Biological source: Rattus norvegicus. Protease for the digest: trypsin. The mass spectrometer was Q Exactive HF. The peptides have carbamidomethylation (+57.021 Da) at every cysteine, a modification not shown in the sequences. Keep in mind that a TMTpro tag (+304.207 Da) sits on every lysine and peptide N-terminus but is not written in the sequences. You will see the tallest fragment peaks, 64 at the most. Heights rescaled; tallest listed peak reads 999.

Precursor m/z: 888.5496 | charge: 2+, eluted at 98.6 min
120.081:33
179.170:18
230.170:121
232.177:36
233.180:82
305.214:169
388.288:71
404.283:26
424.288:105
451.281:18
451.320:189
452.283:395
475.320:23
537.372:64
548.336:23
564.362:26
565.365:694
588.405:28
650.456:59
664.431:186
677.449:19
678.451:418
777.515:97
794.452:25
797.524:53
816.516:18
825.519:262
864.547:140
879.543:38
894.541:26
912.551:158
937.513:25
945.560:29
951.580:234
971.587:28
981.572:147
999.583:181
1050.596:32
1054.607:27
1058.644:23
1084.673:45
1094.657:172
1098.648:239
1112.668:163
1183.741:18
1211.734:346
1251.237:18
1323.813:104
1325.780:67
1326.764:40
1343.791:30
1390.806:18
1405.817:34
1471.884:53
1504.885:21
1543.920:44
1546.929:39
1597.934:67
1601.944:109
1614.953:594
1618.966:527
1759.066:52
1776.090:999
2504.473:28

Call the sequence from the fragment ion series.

The 2+ precursor ion, m/z 888.5496, has neutral mass 1775.085 Da.

The y series goes from the C-terminus, and its starting value is water plus a proton (19.018):
y1 451.320: +432.302 = K(+304.21)
y3 664.431: +213.111 = perhaps G + R, or N + V (order unknown)
y4 777.515: +113.084 = L/I
y5 864.547: +87.032 = S
y6 951.580: +87.033 = S
y7 1098.648: +147.068 = F
Gap between the last y ion and the whole peptide (MH+): 677.44 = residues not identified by this step

b ions: N-terminus first, starting mass one proton (1.007):
b1 452.283: +451.276 = F with the terminal +304.21
b2 565.365: +113.082 = L/I
b3 678.451: +113.086 = L/I
b4 825.519: +147.068 = F
b5 912.551: +87.032 = S
b6 999.583: +87.032 = S
b7 1112.668: +113.085 = L/I
b8 1211.734: +99.066 = V
b9 1325.780: +114.046 = N
Gap between the last b ion and the whole peptide (MH+, less water): 432.30 = K(+304.21)

It matches FLLFSSLVNK, which is 1775.084 Da by calculation. The steps do not tell L from I, so the letters chosen there are not shown by the ladders.

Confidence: confident
Ion assignments: 120.081 imm(F) | 305.214 cleaved tag | 424.288 a(1) | 451.320 y(1) | 452.283 b(1) | 537.372 a(2) | 548.336 y(2)-NH3 | 565.365 b(2) | 650.456 a(3) | 664.431 y(3) | 678.451 b(3) | 777.515 y(4) | 797.524 a(4) | 825.519 b(4) | 864.547 y(5) | 879.543 precursor-H2O 2+ | 894.541 b(5)-H2O | 912.551 b(5) | 951.580 y(6) | 971.587 a(6) | 981.572 b(6)-H2O | 999.583 b(6) | 1084.673 a(7) | 1094.657 b(7)-H2O | 1098.648 y(7) | 1112.668 b(7) | 1183.741 a(8) | 1211.734 b(8) | 1325.780 b(9) | 1776.090 precursor